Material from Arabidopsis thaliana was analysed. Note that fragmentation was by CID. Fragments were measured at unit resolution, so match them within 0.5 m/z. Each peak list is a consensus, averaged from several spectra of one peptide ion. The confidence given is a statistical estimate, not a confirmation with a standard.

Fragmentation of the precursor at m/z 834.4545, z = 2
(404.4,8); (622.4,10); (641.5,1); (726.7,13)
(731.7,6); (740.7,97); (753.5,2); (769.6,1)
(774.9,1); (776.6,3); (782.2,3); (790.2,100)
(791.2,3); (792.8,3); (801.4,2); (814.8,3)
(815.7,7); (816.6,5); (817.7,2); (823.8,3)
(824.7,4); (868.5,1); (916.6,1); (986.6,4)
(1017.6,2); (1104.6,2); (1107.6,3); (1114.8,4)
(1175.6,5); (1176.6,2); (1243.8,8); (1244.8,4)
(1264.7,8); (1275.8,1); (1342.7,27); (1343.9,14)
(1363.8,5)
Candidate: (itraq8)-VASPQQAQEVHVA
Conf.: 99%
Competing matches: -
Calculated monoisotopic mass: 1666.8945 Da
Protein: Triosephosphate isomerase, chloroplastic (TIM, Q9SKP6)
Stretches of unproven order: A2-Q6
Labelled peaks:
(404.4,8) = b1; (622.4,10) = ?; (641.5,1) = b4-H2O; (726.7,13) = ?
(731.7,6) = ?; (740.7,97) = b11++; (753.5,2) = y7; (769.6,1) = b5-H2O
(774.9,1) = ?; (776.6,3) = ?; (782.2,3) = ?; (790.2,100) = b12++
(791.2,3) = ?; (792.8,3) = ?; (801.4,2) = ?; (814.8,3) = ?
(815.7,7) = ?; (816.6,5) = ?; (817.7,2) = ?; (823.8,3) = ?
(824.7,4) = ?; (868.5,1) = ?; (916.6,1) = ?; (986.6,4) = b7
(1017.6,2) = ?; (1104.6,2) = ?; (1107.6,3) = ?; (1114.8,4) = b8
(1175.6,5) = y11-H2O; (1176.6,2) = ?; (1243.8,8) = b9; (1244.8,4) = b9 isotope
(1264.7,8) = y12; (1275.8,1) = ?; (1342.7,27) = b10; (1343.9,14) = b10 isotope
(1363.8,5) = ?